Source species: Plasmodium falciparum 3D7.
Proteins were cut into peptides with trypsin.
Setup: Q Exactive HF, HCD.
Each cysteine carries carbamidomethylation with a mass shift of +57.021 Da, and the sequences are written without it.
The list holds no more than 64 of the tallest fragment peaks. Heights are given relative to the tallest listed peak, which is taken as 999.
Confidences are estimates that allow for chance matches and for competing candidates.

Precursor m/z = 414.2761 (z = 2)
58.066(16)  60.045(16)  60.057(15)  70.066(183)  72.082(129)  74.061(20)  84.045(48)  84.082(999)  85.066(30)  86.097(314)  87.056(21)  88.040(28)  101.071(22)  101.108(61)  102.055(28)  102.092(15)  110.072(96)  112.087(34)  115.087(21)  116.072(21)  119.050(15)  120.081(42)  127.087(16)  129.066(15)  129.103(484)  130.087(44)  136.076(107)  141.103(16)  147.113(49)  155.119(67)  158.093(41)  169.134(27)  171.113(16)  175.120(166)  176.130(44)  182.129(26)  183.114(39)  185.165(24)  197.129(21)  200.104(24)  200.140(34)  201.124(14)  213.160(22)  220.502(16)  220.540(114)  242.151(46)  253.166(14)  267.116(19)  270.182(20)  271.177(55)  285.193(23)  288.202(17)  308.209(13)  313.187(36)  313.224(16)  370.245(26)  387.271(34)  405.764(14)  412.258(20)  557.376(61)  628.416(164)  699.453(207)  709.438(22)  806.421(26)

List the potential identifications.
#1 KAAGIVLR (99%)

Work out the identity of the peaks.
ion	m/z
immonium V	72.082
immonium K-NH3	84.082
immonium L/I	86.097
a(1)	101.108
immonium R-NH3	112.087
y(1)-NH3	158.093
y(1)	175.120
b(2)-H2O	182.129
b(2)-NH3	183.114
int AAG	200.104
b(2)	200.140
int AGI	242.151
b(3)-H2O	253.166
int GIV	270.182
b(3)	271.177
y(2)	288.202
int AAGI	313.187
y(3)-NH3	370.245
y(3)	387.271
precursor-NH3(2+)	405.764
y(5)	557.376
y(6)	628.416
y(7)	699.453

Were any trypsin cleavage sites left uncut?
1: after K1.